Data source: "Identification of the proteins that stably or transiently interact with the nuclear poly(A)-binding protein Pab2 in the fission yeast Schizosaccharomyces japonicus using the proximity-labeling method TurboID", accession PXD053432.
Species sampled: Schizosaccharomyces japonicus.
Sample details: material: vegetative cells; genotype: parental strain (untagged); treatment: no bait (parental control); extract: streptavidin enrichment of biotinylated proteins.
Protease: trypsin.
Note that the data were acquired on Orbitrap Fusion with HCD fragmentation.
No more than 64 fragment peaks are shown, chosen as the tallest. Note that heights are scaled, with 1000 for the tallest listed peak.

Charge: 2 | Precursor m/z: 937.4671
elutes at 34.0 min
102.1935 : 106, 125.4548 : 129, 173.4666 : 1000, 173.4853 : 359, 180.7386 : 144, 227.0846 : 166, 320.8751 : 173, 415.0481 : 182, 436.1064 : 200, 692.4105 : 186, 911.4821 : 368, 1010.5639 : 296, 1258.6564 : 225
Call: EAGAEGTTFVSLSTAHPAK, probability 60%
Observed mass: 1872.920 Da
Assigned peaks:
911.4821	y9
1010.5639	y10
1258.6564	y12